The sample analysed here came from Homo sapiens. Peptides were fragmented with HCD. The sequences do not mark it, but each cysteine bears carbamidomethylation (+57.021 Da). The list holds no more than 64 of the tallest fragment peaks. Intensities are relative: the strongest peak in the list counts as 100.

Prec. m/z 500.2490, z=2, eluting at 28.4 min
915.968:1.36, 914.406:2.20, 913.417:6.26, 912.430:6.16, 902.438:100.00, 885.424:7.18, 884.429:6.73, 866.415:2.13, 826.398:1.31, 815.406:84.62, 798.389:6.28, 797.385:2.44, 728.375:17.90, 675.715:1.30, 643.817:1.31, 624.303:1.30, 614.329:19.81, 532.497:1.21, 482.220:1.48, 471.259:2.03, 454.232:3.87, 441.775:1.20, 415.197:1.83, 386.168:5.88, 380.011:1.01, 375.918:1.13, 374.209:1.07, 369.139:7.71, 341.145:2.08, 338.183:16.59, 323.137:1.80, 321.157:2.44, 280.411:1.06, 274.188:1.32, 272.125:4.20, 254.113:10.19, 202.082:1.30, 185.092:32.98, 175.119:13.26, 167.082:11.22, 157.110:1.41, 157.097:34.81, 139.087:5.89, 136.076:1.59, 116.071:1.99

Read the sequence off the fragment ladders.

With a charge of 2+, the precursor at m/z 500.2490 amounts to 998.483 Da as a neutral molecule.

The y-ion series, read from the C-terminus, with a start of 19.018 (water plus a proton):
y1 175.119: +156.101 = R
y2 338.183: +163.064 = Y
y4 614.329: +276.146 = possibly L/I + Y
y5 728.375: +114.046 = N
y6 815.406: +87.031 = S
y7 902.438: +87.032 = S
From the final y ion to the full peptide (MH+): 97.05 = P

Reading from the N-terminal end, the b series starts at a proton (1.007):
b2 185.092: +184.085 = possibly P + S
b3 272.125: +87.033 = S
b4 386.168: +114.043 = N

So far the sequence reads PSSN[276.146 Da]YR, with masses in place of the unread parts.

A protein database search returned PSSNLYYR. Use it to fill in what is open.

LY accounts for the 276.146 gap (calc. 276.147).
Whole peptide: calculated 998.482 Da, measured 998.483.

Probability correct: 0.99
Matched peaks: 136.076: Imm-Y | 157.097: a2 | 157.110: y1-18 | 167.082: b2-18 | 175.119: y1 | 185.092: b2 | 202.082: int. SN | 254.113: b3-18 | 272.125: b3 | 321.157: y2-17 | 338.183: y2 | 369.139: b4-17 | 386.168: b4 | 482.220: b5-17 | 614.329: y4 | 728.375: y5 | 815.406: y6 | 884.429: y7-18 | 902.438: y7